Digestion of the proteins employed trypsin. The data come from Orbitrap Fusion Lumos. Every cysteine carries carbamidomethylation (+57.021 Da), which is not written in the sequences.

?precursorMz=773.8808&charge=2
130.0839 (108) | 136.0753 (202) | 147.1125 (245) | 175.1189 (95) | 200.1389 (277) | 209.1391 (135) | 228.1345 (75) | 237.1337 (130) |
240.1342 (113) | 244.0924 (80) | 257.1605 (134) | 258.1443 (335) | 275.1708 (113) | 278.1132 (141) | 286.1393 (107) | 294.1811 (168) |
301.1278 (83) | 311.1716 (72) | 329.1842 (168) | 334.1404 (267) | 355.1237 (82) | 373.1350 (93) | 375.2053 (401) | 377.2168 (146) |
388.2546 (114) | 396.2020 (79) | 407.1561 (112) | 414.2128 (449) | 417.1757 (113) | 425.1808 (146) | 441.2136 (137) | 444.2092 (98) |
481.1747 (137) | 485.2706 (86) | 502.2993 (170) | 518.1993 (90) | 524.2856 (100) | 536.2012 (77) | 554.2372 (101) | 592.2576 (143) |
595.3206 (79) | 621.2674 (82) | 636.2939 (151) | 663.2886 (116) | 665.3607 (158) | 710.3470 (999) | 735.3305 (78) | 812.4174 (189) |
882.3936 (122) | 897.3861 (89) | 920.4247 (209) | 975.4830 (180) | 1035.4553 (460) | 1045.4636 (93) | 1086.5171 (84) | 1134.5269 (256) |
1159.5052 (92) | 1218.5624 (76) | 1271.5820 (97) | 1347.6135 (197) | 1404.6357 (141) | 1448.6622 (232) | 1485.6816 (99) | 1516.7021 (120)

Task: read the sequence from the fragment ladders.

The neutral mass of the precursor (m/z 773.8808, 2+) is 1545.747 Da.

y series, read from the C-terminus, starting from water plus a proton (19.018):
y1 147.1125: +128.0947 = K
y2 275.1708: +128.0583 = Q
y3 388.2546: +113.0838 = L/I
y4 502.2993: +114.0447 = N
y5 665.3607: +163.0614 = Y
y6 812.4174: +147.0567 = F
y7 975.4830: +163.0656 = Y
y9 1218.5624: +243.0794 = a gap that fits D + Q, or E + N (order open)
y10 1347.6135: +129.0511 = E
From the last y ion up to MH+: 199.14 = a gap that fits A + K (order open)

b-ion series, N-terminus onward, starting at 1.007 (a proton):
b2 200.1389: +199.1316 = a gap that fits A + K (order open)
b3 329.1842: +129.0453 = E
b4 444.2092: +115.0250 = D
b6 735.3305: +291.1213 = a gap that fits Q + Y (order open)
b7 882.3936: +147.0631 = F
b8 1045.4636: +163.0700 = Y
b9 1159.5052: +114.0416 = N
Subtract the last b ion from the whole peptide (MH+, less water): 369.24 = a stretch of undetermined residues

Across the two ladders, b 444.2092 to the complement of y 975.4830: 128.07 = Q

Combined: [199.1316 Da]EDQYFYNLQK. These steps give only the mass of each gap. L stands for leucine or isoleucine, which have the same mass.

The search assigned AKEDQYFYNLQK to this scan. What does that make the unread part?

199.1316 Da is AK, whose residues add up to 199.132.
The whole peptide comes to 1545.746 Da, against 1545.747 measured.

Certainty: confident, 99%
Matched peaks: y1-NH3 = 130.08, immonium Y = 136.08, y1 = 147.11, b2 = 200.14, y2-H2O = 257.16, y2-NH3 = 258.14, y2 = 275.17, b3-H2O = 311.17, b3 = 329.18, EDQ-H2O internal = 355.12, EDQ internal = 373.14, y3 = 388.25, DQY internal = 407.16, FYN internal = 425.18, b4 = 444.21, y4-NH3 = 485.27, y4 = 502.30, EDQY internal = 536.20, y5 = 665.36, b6 = 735.33, y6 = 812.42, b7 = 882.39, y7 = 975.48, b8 = 1045.46, y8-NH3 = 1086.52, b9 = 1159.51, y9 = 1218.56, y10 = 1347.61